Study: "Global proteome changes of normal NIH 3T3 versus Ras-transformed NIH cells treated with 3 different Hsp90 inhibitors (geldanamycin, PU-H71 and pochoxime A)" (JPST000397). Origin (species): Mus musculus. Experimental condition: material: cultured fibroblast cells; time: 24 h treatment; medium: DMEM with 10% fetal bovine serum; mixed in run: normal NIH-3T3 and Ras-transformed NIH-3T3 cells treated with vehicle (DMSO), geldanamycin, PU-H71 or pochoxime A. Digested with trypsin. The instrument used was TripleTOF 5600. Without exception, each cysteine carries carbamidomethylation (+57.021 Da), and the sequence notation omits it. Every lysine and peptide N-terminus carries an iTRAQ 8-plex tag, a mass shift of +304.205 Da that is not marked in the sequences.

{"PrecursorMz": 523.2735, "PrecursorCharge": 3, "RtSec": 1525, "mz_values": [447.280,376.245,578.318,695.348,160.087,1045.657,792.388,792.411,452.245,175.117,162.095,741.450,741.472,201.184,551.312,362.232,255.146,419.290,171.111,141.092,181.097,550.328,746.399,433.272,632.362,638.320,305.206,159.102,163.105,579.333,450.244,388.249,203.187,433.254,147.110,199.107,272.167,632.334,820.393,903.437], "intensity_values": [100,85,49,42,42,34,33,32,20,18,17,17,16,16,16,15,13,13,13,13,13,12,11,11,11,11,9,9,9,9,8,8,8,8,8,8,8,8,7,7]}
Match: AAMPTPGSTAGFR
Chance of being right: 99%
Alternative assignments: none close
Monoisotopic mass: 1566.8131 Da
Mass error: -9.2 ppm
Bond coverage: 8 of 12
Protein match: Conserved oligomeric Golgi complex subunit 5 (Cog5, Q8C0L8)
Location: 284-296
Taxon: Mus musculus
Neutral mass: 1566.799 Da
Order not fixed by the main ion series: P4-T5, S8-T9, A10-F12
Peak labels:
ion	m/z
y1	175.117
y4	450.244
y6	638.320
y7	695.348
y8	792.411
b1	376.245
b2	447.280
b3	578.318
a2	419.290
a3	550.328
internal PT-CO	171.111
internal PT-H2O	181.097
internal PT	199.107